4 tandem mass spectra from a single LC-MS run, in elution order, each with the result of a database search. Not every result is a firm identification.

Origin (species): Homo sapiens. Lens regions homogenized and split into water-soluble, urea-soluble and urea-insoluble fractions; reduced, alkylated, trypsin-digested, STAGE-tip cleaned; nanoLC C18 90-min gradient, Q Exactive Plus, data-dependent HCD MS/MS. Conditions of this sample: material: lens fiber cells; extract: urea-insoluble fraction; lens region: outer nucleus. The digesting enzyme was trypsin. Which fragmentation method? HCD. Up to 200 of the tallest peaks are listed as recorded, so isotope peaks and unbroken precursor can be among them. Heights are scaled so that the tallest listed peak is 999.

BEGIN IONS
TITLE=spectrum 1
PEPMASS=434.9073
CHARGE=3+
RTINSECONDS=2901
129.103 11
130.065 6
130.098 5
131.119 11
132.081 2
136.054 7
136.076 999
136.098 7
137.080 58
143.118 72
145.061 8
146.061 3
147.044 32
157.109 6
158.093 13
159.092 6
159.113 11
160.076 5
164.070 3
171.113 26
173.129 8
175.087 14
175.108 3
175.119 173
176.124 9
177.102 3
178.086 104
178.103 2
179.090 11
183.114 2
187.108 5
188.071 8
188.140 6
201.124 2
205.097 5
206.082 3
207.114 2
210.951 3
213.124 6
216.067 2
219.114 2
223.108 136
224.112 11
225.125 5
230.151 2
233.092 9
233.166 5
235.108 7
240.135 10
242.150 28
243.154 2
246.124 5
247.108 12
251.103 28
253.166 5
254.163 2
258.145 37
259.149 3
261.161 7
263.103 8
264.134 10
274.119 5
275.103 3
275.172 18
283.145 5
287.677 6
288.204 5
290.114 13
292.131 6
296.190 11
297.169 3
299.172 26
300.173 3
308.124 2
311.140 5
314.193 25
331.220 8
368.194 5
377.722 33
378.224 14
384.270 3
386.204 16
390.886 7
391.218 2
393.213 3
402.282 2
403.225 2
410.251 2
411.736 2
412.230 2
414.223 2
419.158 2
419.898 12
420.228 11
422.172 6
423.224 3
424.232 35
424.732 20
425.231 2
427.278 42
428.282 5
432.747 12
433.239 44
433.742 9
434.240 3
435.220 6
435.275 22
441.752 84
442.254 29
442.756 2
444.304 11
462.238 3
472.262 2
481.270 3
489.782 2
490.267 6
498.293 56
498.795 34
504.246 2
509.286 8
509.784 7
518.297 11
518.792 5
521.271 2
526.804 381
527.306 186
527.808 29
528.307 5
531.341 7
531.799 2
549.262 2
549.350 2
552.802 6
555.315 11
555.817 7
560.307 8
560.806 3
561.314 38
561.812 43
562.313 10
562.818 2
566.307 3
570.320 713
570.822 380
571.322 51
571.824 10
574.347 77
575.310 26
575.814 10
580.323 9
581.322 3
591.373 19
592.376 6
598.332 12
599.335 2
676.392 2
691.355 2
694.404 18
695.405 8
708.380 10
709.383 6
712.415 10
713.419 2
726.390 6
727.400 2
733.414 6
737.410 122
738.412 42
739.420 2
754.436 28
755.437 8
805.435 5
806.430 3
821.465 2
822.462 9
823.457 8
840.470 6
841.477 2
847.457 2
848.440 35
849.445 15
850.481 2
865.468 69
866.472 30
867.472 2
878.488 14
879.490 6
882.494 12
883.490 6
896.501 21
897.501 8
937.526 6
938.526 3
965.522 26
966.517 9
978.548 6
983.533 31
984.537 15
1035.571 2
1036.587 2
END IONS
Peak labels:
m/z 175.119: y1 +R
m/z 331.220: y2 +R
m/z 444.304: y3 +L
m/z 591.373: y4 +F
m/z 296.190: y4++
m/z 754.436: y5 +Y
m/z 377.722: y5++
m/z 882.494: y6 +Q
m/z 441.752: y6++
m/z 498.293: y7++ +L
m/z 526.804: y8++ +G
m/z 570.320: y9++ +S
m/z 251.103: b2 +YS
m/z 308.124: b3 +G
m/z 549.262: b5 +LQ
m/z 157.109: y1-H2O
m/z 158.093: y1-NH3
m/z 314.193: y2-NH3
m/z 427.278: y3-NH3
m/z 574.347: y4-NH3
m/z 287.677: y4-NH3++
m/z 737.410: y5-NH3
m/z 865.468: y6-NH3
m/z 433.239: y6-NH3++
m/z 978.548: y7-NH3
m/z 489.782: y7-NH3++
m/z 1035.571: y8-NH3
m/z 561.314: y9-H2O++
m/z 561.812: y9-NH3++
m/z 233.092: b2-H2O
m/z 290.114: b3-H2O
m/z 223.108: a2
m/z 521.271: a5
m/z 143.118: internal GL-CO
m/z 145.061: internal SG
m/z 171.113: internal GL
m/z 233.166: internal FL-CO
m/z 240.135: internal SGL-H2O
m/z 242.150: internal LQ
m/z 258.145: internal SGL
m/z 261.161: internal FL
m/z 264.134: internal QY-CO
m/z 283.145: internal YF-CO
m/z 292.131: internal QY
m/z 299.172: internal GLQ
m/z 311.140: internal YF
m/z 386.204: internal SGLQ
m/z 462.238: internal GLQY
m/z 580.323: internal YFLR
m/z 136.076: imm Y
m/z 137.080: imm Y isotope
m/z 176.124: y1 isotope
m/z 224.112: a2 isotope
m/z 243.154: internal LQ isotope
m/z 259.149: internal SGL isotope
m/z 300.173: internal GLQ isotope
m/z 378.224: y5++ isotope
m/z 428.282: y3-NH3 isotope
m/z 433.742: y6-NH3++ isotope
m/z 434.240: y6-NH3++ 2nd isotope
m/z 442.254: y6++ isotope
m/z 442.756: y6++ 2nd isotope
m/z 498.795: y7++ isotope
m/z 527.306: y8++ isotope
m/z 527.808: y8++ 2nd isotope
m/z 528.307: y8++ 3rd isotope
m/z 562.313: y9-NH3++ isotope
m/z 562.818: y9-NH3++ 2nd isotope
m/z 570.822: y9++ isotope
m/z 571.322: y9++ 2nd isotope
m/z 571.824: y9++ 3rd isotope
m/z 581.322: internal YFLR isotope
m/z 592.376: y4 isotope
m/z 738.412: y5-NH3 isotope
m/z 739.420: y5-NH3 2nd isotope
m/z 755.437: y5 isotope
m/z 866.472: y6-NH3 isotope
m/z 867.472: y6-NH3 2nd isotope
m/z 883.490: y6 isotope
Hits: {"YSGLQYFLRR": 0.99}
Mods: none | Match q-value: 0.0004 | Species: Homo sapiens

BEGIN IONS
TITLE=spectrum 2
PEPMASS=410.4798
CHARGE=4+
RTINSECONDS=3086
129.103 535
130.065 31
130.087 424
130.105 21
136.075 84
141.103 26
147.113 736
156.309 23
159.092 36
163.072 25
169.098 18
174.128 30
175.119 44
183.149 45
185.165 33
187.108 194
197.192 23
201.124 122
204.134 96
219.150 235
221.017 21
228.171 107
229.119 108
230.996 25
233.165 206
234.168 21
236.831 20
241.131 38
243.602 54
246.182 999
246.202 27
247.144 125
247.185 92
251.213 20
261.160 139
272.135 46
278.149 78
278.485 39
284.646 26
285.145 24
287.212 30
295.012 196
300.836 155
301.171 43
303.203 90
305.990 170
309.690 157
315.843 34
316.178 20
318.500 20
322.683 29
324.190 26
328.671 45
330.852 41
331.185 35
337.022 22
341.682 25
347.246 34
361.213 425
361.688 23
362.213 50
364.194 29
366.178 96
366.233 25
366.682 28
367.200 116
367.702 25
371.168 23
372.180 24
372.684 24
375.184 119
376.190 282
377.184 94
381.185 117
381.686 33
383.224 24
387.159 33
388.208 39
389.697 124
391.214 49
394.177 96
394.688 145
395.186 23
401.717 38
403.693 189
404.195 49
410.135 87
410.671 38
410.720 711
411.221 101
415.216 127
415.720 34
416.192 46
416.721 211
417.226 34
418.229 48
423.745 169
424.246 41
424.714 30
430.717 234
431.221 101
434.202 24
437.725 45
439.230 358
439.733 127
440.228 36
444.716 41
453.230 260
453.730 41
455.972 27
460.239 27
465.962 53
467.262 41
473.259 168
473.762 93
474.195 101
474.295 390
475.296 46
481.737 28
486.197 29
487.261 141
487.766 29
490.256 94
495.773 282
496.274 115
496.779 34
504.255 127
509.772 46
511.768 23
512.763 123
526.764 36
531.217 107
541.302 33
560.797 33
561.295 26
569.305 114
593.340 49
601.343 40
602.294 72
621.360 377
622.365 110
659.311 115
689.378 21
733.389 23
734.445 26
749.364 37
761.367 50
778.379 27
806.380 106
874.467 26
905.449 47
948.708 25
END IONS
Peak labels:
m/z 147.113: y1 +K
m/z 246.182: y2 +V
m/z 361.213: y3 +D
m/z 474.295: y4 +L
m/z 621.360: y5 +F
m/z 734.445: y6 +I
m/z 416.192: b3 +(+57.02)-SDR
m/z 531.217: b4 +D
m/z 659.311: b5 +K
m/z 806.380: b6 +F
m/z 403.693: b6++
m/z 905.449: b7 +V
m/z 453.230: b7++
m/z 509.772: b8++ +I
m/z 129.103: y1-H2O
m/z 130.087: y1-NH3
m/z 228.171: y2-H2O
m/z 394.688: b6-H2O++
m/z 444.716: b7-NH3++
m/z 376.190: internal FLD
m/z 130.105: y1-H2O isotope
m/z 247.185: y2 isotope
m/z 362.213: y3 isotope
m/z 395.186: b6-H2O++ isotope
m/z 404.195: b6++ isotope
m/z 453.730: b7++ isotope
m/z 475.296: y4 isotope
m/z 622.365: y5 isotope
Hits: {"(+57.02)-SDRDKFVIFLDVK": 0.50, "SD(+57.02)RDKFVIFLDVK": 0.15, "SDRDK(+57.02)FVIFLDVK": 0.05}

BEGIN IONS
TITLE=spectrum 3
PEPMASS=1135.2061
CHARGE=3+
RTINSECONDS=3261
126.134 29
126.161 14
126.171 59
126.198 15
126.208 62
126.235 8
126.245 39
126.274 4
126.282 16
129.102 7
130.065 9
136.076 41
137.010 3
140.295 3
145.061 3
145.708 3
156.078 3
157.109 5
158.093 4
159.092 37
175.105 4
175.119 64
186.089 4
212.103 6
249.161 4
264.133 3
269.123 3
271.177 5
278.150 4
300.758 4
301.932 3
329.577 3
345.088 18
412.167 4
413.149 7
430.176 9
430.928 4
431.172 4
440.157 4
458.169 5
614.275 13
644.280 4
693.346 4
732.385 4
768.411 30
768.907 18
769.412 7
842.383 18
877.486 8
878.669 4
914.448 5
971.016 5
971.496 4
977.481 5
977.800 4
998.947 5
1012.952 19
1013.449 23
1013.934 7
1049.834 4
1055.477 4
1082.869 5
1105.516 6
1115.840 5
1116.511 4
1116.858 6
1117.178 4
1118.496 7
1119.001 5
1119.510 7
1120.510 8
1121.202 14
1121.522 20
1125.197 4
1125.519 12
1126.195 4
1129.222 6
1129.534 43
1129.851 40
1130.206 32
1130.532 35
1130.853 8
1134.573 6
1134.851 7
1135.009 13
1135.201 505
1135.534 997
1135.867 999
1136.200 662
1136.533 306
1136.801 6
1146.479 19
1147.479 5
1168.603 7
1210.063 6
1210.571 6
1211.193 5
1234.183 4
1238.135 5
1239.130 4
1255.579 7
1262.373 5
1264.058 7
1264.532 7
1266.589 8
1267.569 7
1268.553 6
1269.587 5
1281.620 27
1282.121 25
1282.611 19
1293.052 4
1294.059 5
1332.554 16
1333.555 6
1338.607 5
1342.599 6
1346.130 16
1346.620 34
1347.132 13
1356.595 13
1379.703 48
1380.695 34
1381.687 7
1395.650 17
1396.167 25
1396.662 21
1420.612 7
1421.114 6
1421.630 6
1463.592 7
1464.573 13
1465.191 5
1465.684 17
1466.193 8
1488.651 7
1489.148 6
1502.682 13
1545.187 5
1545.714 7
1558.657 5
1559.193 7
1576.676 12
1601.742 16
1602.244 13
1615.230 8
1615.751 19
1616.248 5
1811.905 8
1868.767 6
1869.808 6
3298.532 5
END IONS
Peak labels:
m/z 175.119: y1 +R
m/z 877.486: y7
m/z 1168.603: y9 +YQ
m/z 1379.703: y11 +PN
m/z 768.411: y12++ +R
m/z 914.448: y14++ +YE
m/z 971.016: y15++ +L
m/z 1281.620: y20++
m/z 1346.130: y21++ +E
m/z 1395.650: y22++ +V
m/z 345.088: b3 +C(+57.02)N(-17.03)S
m/z 458.169: b4 +I
m/z 614.275: b5 +R
m/z 842.383: b7 +VE
m/z 1146.479: b10 +SGC(+57.02)
m/z 1332.554: b11 +W
m/z 1463.592: b12 +M
m/z 1576.676: b13 +L
m/z 1868.767: b15 +YE
m/z 1012.952: b16++ +R
m/z 1118.496: b18++ +PN
m/z 1264.058: b20++ +YQ
m/z 1356.595: b22++ +GQ
m/z 1420.612: b23++ +Q
m/z 1615.230: b26++ +YLL
m/z 157.109: y1-H2O
m/z 158.093: y1-NH3
m/z 271.177: y2-NH3
m/z 1465.191: y23-NH3++
m/z 440.157: b4-H2O
m/z 1558.657: b13-H2O
m/z 430.176: a4
m/z 1129.534: p-NH3+++
m/z 1135.201: p+++
m/z 145.061: internal SG
m/z 186.089: internal QG
m/z 212.103: internal PN
m/z 136.076: imm Y
m/z 159.092: imm W
m/z 768.907: y12++ isotope
m/z 769.412: y12++ 2nd isotope
m/z 1013.449: b16++ isotope
m/z 1119.001: b18++ isotope
m/z 1119.510: b18++ 2nd isotope
m/z 1135.534: p+++ isotope
m/z 1135.867: p+++ 2nd isotope
m/z 1136.200: p+++ 3rd isotope
m/z 1147.479: b10 isotope
m/z 1282.121: y20++ isotope
m/z 1333.555: b11 isotope
m/z 1380.695: y11 isotope
m/z 1381.687: y11 2nd isotope
m/z 1421.114: b23++ isotope
Hits: {"C(+57.02)N(-17.03)SIRVESGC(+57.02)WMLYERPNYQGQQYLLR": 0.70}

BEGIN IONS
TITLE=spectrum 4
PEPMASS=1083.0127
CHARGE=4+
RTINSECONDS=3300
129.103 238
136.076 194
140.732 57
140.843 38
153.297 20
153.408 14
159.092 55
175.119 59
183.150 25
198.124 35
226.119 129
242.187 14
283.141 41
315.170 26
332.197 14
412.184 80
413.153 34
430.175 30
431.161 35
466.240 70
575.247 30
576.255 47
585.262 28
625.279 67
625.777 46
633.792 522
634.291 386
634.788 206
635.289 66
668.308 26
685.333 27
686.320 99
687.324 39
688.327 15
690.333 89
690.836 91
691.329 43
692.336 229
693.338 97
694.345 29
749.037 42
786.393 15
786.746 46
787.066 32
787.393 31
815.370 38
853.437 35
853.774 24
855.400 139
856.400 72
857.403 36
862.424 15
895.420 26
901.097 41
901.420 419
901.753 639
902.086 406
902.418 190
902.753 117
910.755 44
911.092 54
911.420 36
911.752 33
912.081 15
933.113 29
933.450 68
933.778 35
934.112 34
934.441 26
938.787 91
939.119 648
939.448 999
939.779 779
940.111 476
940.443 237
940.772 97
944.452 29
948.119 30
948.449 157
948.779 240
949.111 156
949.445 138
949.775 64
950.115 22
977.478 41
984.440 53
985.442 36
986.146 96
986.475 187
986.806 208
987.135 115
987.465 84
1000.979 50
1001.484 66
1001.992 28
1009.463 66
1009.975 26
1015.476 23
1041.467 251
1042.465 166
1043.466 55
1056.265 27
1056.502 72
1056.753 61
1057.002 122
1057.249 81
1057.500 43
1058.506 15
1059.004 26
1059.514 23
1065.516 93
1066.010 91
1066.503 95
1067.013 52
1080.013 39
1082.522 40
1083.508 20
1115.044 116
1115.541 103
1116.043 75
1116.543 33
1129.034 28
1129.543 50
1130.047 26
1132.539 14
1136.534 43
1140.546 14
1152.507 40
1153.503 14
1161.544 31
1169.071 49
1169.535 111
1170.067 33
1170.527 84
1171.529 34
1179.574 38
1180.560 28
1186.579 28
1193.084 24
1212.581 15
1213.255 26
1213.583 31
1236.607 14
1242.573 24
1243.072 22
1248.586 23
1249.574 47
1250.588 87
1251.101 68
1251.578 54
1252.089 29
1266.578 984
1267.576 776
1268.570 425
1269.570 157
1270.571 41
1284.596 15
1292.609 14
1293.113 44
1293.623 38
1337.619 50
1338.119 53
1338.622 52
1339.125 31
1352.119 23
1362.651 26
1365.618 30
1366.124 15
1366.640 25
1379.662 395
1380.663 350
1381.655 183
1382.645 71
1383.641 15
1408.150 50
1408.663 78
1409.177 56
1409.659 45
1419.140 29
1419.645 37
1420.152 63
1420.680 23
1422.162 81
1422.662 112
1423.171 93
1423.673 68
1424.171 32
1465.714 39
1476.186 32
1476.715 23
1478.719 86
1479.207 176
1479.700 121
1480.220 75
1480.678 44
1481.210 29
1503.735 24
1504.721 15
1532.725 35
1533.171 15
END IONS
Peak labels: none
Hits: unidentified